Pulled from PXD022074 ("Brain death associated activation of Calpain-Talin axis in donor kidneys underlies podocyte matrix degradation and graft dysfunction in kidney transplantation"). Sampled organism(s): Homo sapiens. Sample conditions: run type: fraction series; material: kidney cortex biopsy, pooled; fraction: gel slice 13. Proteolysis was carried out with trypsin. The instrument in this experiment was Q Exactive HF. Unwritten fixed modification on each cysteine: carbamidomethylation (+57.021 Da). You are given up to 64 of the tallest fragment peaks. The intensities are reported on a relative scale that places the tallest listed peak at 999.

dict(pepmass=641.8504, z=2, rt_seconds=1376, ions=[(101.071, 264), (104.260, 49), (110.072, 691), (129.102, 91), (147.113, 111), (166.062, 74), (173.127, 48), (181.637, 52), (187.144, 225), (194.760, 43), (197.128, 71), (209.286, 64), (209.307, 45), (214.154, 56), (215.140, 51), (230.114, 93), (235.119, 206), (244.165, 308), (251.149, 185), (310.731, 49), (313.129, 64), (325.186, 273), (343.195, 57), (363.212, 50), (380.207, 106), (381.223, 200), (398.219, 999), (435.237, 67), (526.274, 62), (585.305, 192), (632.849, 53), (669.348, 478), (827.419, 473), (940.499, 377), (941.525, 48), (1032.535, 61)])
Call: ITQLSAPHCKK
Certainty: 99%
Chemical formula: C55H95N17O16S
Calculated mass: 1281.6863 Da
Explained intensity: 61%
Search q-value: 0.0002
Species: Homo sapiens
Order not fixed by the main ion series: S5-A6, P7-H8, C9-K10
What each peak is: imm. Q at 101.071, imm. H at 110.072, y1-H2O at 129.102, y1 at 147.113, a2 at 187.144, b2-H2O at 197.128, b2 at 215.140, internal-TQ at 230.114, internal-PH at 235.119, b3-H2O at 325.186, b3 at 343.195, y3 at 435.237, y9-NH3++ at 526.274, y10++ at 585.305, precursor-H2O++ at 632.849, y5 at 669.348, y7 at 827.419, y8 at 940.499